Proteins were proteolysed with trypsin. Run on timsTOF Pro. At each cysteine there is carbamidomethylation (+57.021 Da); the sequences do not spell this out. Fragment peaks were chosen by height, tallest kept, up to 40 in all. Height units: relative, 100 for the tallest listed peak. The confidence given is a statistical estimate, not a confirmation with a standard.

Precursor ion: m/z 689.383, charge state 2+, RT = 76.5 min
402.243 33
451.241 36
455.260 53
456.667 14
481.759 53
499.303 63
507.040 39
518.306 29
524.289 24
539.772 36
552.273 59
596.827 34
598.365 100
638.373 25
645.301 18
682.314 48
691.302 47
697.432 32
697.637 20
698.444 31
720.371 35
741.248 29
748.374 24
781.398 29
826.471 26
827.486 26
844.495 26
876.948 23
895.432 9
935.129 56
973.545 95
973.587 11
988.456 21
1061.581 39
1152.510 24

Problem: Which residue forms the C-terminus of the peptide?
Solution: R, arginine.

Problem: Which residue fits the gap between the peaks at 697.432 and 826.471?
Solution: The distance between the peaks is 129.039, which fits the residue mass of glutamate (E), 129.043.

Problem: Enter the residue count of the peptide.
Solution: Peptide length = 12 residues.

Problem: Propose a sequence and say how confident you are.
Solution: IGFSFEVVPNIR (99%)

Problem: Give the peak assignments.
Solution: y5 = 598.365; y8 = 973.545; y4 = 499.303; b5 = 552.273; y3 = 402.243; y6 = 697.432; y7 = 826.471

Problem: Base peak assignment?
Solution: m/z 598.365 represents y5, namely the last 5 residues (VPNIR), charge 1+.